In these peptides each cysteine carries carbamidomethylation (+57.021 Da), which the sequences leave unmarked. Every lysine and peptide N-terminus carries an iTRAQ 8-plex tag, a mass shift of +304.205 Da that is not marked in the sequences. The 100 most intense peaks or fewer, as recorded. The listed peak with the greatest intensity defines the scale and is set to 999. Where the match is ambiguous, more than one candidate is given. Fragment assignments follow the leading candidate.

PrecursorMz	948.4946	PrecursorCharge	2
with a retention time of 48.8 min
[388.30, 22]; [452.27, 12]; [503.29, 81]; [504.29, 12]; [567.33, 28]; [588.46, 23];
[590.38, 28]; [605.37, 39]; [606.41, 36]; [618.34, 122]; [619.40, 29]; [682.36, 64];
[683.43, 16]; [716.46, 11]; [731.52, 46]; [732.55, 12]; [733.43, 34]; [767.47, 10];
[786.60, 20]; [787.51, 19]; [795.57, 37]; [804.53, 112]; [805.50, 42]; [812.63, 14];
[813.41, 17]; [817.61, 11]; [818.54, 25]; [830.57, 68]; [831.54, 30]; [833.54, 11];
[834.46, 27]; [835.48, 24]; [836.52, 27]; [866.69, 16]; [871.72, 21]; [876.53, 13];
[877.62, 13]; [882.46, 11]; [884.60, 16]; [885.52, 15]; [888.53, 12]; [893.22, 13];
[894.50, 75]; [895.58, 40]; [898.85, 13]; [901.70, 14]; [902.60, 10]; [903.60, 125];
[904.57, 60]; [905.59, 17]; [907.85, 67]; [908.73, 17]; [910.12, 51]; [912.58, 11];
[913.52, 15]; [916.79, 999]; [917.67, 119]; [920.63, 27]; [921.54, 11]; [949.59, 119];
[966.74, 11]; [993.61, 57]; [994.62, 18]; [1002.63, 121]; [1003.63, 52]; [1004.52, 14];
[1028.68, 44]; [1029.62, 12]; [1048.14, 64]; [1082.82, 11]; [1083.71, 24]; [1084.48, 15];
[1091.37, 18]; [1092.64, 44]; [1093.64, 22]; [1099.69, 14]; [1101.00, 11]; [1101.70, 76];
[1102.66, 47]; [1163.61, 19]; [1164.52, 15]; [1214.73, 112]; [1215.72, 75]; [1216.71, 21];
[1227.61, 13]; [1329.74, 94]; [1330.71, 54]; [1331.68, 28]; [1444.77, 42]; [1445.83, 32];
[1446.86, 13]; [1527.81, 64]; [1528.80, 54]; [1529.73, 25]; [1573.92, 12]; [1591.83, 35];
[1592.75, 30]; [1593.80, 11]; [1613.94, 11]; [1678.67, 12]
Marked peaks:
y6: 605.37
y7: 733.43
y8: 804.53
y9: 903.60
y10: 1002.63
y11: 1101.70
y12: 1214.73
y13: 1329.74
y14: 1444.77
b2: 567.33
b3: 682.36
b4: 795.57
b5: 894.50
b6: 993.61
b7: 1092.64
y8-H2O: 786.60
y11-H2O: 1083.71
b3 iso1: 683.43
y8 iso1: 805.50
b5 iso1: 895.58
y9 iso1: 904.57
b6 iso1: 994.62
y10 iso1: 1003.63
b7 iso1: 1093.64
y11 iso1: 1102.66
y12 iso1: 1215.72
y14 iso1: 1445.83
Top candidate: M(+15.99)DDIVVVAQGSQASR (99%)
Elemental formula: C71[13C]7H134N23[15N]O28S
Monoisotopic mass: 1894.9725 Da
Backbone bonds with an ion: 9 of 14
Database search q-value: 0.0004
From protein: BLOC-1-related complex subunit 5 (Borcs5, F7EXS9)
Measured neutral mass: 1894.975 Da
Residues the ladder does not order: G10-R15

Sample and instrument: This sample is of Rattus rattus origin. Proteins digested, iTRAQ 8-plex labelled, pooled, fractionated by liquid chromatography (fractions each run separately), analysed by LC-MS/MS on LTQ Orbitrap Velos. Conditions of this sample: material: INS-1E insulinoma cells; strain: INS-1E. The peptides result from digestion with trypsin. Data were collected with CID fragmentation on LTQ Orbitrap Velos. MS2 resolution: low (0.5 m/z tolerance).